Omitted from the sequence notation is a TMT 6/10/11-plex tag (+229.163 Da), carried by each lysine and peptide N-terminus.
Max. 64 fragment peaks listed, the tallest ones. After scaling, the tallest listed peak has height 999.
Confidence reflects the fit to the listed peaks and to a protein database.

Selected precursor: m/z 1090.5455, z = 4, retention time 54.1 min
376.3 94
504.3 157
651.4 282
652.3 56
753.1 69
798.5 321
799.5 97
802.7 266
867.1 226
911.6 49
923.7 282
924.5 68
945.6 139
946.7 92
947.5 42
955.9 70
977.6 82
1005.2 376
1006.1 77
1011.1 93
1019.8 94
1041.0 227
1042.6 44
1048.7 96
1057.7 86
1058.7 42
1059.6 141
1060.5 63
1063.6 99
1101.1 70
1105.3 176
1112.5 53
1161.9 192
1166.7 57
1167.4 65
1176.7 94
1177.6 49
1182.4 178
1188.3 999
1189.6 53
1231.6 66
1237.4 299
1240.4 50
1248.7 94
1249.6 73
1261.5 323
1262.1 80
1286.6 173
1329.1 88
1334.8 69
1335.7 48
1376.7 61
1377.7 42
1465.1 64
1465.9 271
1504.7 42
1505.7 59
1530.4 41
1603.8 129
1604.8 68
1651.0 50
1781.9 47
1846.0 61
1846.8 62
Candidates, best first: {"FWNELEEAQQVELYAELQAM[Oxidation]NFEELNFFFQK": 0.99}
Modified residues: oxidation on M20
Monoisotopic mass: 4358.1288 Da
Share of listed intensity explained: 56%
Source protein: UDP-N-acetylhexosamine pyrophosphorylase (UAP1, Q16222)
Protein positions: 21-51
Precursor neutral mass: 4358.153 Da
Residues whose order the peaks leave open: F1-E6, E7-A8, Q18-A19, N21-L25
Peak labels:
376.3 94 y1
504.3 157 y2
651.4 282 y3
652.3 56 y3 13C
753.1 69 n/a
798.5 321 y4
799.5 97 y4 13C
802.7 266 b11^2
867.1 226 b12^2
911.6 49 n/a
923.7 282 b13^2
924.5 68 n/a
945.6 139 y5
946.7 92 y5 13C
947.5 42 n/a
955.9 70 n/a
977.6 82 n/a
1005.2 376 b14^2
1006.1 77 n/a
1011.1 93 n/a
1019.8 94 y14^2
1041.0 227 b15^2
1042.6 44 y6-17
1048.7 96 b6
1057.7 86 n/a
1058.7 42 n/a
1059.6 141 y6
1060.5 63 y6 13C
1063.6 99 n/a
1101.1 70 n/a
1105.3 176 b16^2
1112.5 53 n/a
1161.9 192 b17^2
1166.7 57 n/a
1167.4 65 n/a
1176.7 94 n/a
1177.6 49 n/a
1182.4 178 n/a
1188.3 999 n/a
1189.6 53 n/a
1231.6 66 b8-17
1237.4 299 n/a
1240.4 50 n/a
1248.7 94 b8
1249.6 73 b8 13C
1261.5 323 b19^2
1262.1 80 n/a
1286.6 173 n/a
1329.1 88 n/a
1334.8 69 b20^2
1335.7 48 n/a
1376.7 61 b9
1377.7 42 b9 13C
1465.1 64 n/a
1465.9 271 n/a
1504.7 42 b10
1505.7 59 n/a
1530.4 41 n/a
1603.8 129 b11
1604.8 68 b11 13C
1651.0 50 b25^2
1781.9 47 n/a
1846.0 61 b13
1846.8 62 b13 13C

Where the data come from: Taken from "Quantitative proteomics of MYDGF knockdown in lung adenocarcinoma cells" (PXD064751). This one is from Homo sapiens. The proteins had been digested by trypsin. Fragment spectra were generated by CID and measured on Orbitrap Fusion Lumos. Expect fragment mass errors of up to 0.5 m/z.